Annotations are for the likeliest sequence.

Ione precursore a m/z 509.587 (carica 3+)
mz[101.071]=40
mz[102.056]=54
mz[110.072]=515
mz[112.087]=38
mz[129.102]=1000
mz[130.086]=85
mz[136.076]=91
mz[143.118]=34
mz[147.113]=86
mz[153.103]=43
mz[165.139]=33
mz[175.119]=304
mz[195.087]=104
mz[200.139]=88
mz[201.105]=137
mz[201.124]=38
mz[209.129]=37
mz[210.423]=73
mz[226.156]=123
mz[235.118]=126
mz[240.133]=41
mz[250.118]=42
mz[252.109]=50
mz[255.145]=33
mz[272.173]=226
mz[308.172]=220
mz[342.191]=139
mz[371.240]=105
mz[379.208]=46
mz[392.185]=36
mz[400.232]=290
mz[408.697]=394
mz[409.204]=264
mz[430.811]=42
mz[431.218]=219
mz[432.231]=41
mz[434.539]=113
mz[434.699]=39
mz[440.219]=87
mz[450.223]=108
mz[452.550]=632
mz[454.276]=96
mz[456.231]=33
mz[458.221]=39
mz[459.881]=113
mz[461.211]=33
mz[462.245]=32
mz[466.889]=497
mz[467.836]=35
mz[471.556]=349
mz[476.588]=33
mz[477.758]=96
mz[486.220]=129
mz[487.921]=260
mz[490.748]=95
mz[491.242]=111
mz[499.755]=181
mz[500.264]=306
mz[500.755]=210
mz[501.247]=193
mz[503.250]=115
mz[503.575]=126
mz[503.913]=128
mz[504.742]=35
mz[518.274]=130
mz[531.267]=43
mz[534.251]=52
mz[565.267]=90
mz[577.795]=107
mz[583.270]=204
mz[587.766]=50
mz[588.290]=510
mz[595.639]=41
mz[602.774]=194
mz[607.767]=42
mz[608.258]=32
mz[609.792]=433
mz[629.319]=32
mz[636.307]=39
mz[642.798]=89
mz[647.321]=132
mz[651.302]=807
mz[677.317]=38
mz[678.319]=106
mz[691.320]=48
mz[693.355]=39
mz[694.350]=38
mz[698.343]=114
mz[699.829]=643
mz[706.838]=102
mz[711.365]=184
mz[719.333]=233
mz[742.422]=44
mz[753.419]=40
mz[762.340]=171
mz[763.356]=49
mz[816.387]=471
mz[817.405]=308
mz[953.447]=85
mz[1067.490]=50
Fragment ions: {"651.30": "y12++", "699.83": "y13++", "110.07": "immonium H", "588.29": "y6", "466.89": "y13+++", "816.39": "y8", "408.70": "y8++", "175.12": "y1", "400.23": "y4", "719.33": "y7", "602.77": "y11++", "711.37": "b6", "486.22": "internal-PHNH", "503.91": "p-NH3+++", "226.16": "b2", "434.54": "y12+++", "642.80": "y12-NH3++", "953.45": "y9", "534.25": "y10++", "1067.49": "y10", "691.32": "y13-NH3++", "531.27": "y5", "153.10": "b3-H2O++", "693.36": "b6-H2O", "112.09": "immonium R-NH3", "694.35": "b6-NH3", "209.13": "b2-NH3"}
Proposed sequence: KPPHNHPMGMPGAR (99%)
Modified residues: none
Formula: C65H103N23O16S2
Calculated mass: 1525.7395 Da
Intensity explained: 40%
From protein: Non-receptor tyrosine-protein kinase TNK1 (TNK1, Q13470)
Protein positions: 563-576
Taxon: Homo sapiens

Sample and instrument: The sample material stems from Homo sapiens. Sample details: material: cultured breast cancer cells. The protease here was trypsin. Fragmentation mode: HCD.